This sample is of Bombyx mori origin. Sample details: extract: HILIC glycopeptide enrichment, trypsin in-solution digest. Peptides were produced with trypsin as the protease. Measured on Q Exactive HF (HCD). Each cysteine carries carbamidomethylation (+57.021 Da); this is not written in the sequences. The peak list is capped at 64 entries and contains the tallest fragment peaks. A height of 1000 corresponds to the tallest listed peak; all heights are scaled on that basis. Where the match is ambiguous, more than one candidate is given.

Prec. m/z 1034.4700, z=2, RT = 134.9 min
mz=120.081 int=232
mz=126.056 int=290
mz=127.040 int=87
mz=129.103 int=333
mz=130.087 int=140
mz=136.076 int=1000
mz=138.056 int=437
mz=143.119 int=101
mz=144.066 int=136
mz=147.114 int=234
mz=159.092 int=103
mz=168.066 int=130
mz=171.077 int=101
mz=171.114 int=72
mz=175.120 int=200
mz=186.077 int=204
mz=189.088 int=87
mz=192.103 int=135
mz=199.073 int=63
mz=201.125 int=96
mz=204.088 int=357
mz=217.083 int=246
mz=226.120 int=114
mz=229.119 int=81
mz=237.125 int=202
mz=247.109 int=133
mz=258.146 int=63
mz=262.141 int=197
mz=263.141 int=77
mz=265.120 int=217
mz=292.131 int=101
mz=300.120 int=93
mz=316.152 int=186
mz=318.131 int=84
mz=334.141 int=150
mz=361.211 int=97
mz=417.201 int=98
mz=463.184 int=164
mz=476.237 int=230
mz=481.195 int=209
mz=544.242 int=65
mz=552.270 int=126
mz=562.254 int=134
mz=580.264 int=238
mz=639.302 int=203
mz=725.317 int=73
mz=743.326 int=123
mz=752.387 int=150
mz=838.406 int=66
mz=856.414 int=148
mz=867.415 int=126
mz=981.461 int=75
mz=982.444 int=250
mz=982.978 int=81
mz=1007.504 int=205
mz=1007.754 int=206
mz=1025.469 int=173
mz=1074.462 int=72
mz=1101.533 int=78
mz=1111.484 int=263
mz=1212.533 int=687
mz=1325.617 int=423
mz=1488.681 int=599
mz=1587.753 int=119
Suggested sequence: YTSEVYLTEDDLYDVDK
Certainty: very strong, 99%
Modifications: none | Molecular formula: C92H134N18O36 | Precursor error: +2.2 ppm | Backbone bonds with an ion: 14 of 16 | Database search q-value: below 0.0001 | Stretches of unproven order: Y1-T2, S3-E4
Peak annotations:
mz=120.081 int=232 <?>
mz=126.056 int=290 <?>
mz=127.040 int=87 <?>
mz=129.103 int=333 <y1-H2O+>
mz=130.087 int=140 <y1-NH3+>
mz=136.076 int=1000 <imm. Y>
mz=138.056 int=437 <?>
mz=143.119 int=101 <?>
mz=144.066 int=136 <?>
mz=147.114 int=234 <y1+>
mz=159.092 int=103 <?>
mz=168.066 int=130 <?>
mz=171.077 int=101 <int TS-H2O>
mz=171.114 int=72 <?>
mz=175.120 int=200 <?>
mz=186.077 int=204 <?>
mz=189.088 int=87 <int TS>
mz=192.103 int=135 <?>
mz=199.073 int=63 <int SE-H2O>
mz=201.125 int=96 <int EV-CO>
mz=204.088 int=357 <?>
mz=217.083 int=246 <int SE>
mz=226.120 int=114 <?>
mz=229.119 int=81 <int EV>
mz=237.125 int=202 <a2+>
mz=247.109 int=133 <b2-H2O+>
mz=258.146 int=63 <?>
mz=262.141 int=197 <y2+>
mz=263.141 int=77 <int VY>
mz=265.120 int=217 <b2+>
mz=292.131 int=101 <?>
mz=300.120 int=93 <int TSE-H2O>
mz=316.152 int=186 <int SEV>
mz=318.131 int=84 <int TSE>
mz=334.141 int=150 <b3-H2O+>
mz=361.211 int=97 <y3+>
mz=417.201 int=98 <int TSEV>
mz=463.184 int=164 <b4-H2O+>
mz=476.237 int=230 <y4+>
mz=481.195 int=209 <b4+>
mz=544.242 int=65 <?>
mz=552.270 int=126 <a5+>
mz=562.254 int=134 <b5-H2O+>
mz=580.264 int=238 <b5+>
mz=639.302 int=203 <y5+>
mz=725.317 int=73 <b6-H2O+>
mz=743.326 int=123 <b6+>
mz=752.387 int=150 <y6+>
mz=838.406 int=66 <b7-H2O+>
mz=856.414 int=148 <b7+>
mz=867.415 int=126 <y7+>
mz=981.461 int=75 <?>
mz=982.444 int=250 <y8+>
mz=982.978 int=81 <?>
mz=1007.504 int=205 <?>
mz=1007.754 int=206 <?>
mz=1025.469 int=173 <parent-H2O++>
mz=1074.462 int=72 <?>
mz=1101.533 int=78 <?>
mz=1111.484 int=263 <y9+>
mz=1212.533 int=687 <y10+>
mz=1325.617 int=423 <y11+>
mz=1488.681 int=599 <y12+>
mz=1587.753 int=119 <y13+>